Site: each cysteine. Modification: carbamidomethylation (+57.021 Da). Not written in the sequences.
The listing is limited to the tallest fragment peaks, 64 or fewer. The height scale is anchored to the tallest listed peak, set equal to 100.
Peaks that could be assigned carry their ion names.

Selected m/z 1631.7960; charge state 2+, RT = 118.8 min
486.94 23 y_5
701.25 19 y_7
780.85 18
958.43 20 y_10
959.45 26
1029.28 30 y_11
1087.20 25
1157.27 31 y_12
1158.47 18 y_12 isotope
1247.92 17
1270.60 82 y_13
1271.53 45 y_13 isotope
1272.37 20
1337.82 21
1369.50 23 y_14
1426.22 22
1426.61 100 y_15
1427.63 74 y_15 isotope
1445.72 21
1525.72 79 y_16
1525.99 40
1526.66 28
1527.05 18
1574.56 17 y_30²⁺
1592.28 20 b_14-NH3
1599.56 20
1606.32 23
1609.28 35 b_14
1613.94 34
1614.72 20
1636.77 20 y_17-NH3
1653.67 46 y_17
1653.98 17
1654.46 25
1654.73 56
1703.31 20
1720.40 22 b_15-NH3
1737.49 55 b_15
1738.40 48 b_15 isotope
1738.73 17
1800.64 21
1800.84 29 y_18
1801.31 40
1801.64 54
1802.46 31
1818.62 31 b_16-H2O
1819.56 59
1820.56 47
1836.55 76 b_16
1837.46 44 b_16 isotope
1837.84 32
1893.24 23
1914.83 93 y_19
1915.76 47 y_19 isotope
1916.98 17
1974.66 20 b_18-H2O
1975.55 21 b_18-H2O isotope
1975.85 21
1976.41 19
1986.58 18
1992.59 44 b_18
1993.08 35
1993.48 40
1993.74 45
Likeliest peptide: DSGNVDYYATFDNFQVGVLQAGSIVDGLGLK (prob. 99%)
PTMs: none
Theoretical neutral mass: 3261.5830 Da
Explained intensity: 55%
Backbone bonds with an ion: 13 of 30
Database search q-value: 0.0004
Residues whose order the peaks leave open: S2-D12, G22-I24, V25-D26, G27-K31

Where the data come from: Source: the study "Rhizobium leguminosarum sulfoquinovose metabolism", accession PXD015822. Sample species: Rhizobium cf. leguminosarum. Recorded for this sample: material: whole cell lysate; treatment: sulfoquinovose. Proteolytic enzyme: trypsin. Instrument used: LTQ Orbitrap Elite. Fragmentation used: CID. Fragment masses are of low resolution, good to about 0.5 m/z.